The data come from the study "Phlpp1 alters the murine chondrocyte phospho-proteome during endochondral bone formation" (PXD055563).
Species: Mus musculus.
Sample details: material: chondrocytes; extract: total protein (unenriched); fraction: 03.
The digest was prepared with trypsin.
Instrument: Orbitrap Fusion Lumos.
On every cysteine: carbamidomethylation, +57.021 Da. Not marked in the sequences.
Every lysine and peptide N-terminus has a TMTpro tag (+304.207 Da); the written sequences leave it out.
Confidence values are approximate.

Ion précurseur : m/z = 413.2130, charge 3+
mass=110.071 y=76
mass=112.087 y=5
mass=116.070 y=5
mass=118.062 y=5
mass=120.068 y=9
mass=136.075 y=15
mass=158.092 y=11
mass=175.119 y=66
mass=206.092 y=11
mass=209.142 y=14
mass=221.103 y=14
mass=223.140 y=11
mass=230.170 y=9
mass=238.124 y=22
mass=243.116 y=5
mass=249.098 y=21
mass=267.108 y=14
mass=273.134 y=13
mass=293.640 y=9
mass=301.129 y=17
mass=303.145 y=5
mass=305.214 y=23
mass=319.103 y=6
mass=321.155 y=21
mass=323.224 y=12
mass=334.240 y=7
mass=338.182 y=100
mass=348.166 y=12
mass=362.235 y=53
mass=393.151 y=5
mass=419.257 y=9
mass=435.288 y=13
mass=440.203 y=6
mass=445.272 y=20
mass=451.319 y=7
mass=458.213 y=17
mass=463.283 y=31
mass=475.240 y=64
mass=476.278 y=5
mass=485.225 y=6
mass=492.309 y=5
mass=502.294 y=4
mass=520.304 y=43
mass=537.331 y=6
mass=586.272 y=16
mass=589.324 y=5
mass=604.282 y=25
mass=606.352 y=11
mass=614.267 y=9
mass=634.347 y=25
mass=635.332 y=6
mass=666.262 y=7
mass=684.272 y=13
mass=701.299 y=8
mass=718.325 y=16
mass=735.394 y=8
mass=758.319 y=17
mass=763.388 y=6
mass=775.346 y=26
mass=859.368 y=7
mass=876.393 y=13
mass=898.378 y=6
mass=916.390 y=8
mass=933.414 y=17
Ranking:
1) GTGNEHYR [99%]
Monoisotopic mass: 1236.6172 Da; Backbone bonds with an ion: 7 of 7; Protein match: NEDD8 ultimate buster 1 (Nub1, P54729); Observed mass: 1236.617 Da; Residues whose order the peaks leave open: none
What each peak is: 110.07 immonium H | 112.09 immonium R-NH3 | 136.08 immonium Y | 158.09 y(1)-NH3 | 175.12 y(1) | 238.12 y(3)++ | 249.10 int(EH-H2O) | 267.11 int(EH) | 273.13 int(HY-CO) | 293.64 y(4)-H2O++ | 301.13 int(HY) | 305.21 intact tag | 321.16 y(2)-NH3 | 334.24 a(1) | 338.18 y(2) | 362.24 b(1) | 435.29 a(2) | 445.27 b(2)-H2O | 458.21 y(3)-NH3 | 463.28 b(2) | 475.24 y(3) | 492.31 a(3) | 502.29 b(3)-H2O | 520.30 b(3) | 586.27 y(4)-H2O | 604.28 y(4) | 606.35 a(4) | 634.35 b(4) | 701.30 y(5)-NH3 | 718.33 y(5) | 735.39 a(5) | 758.32 y(6)-NH3 | 763.39 b(5) | 775.35 y(6) | 859.37 y(7)-NH3 | 876.39 y(7)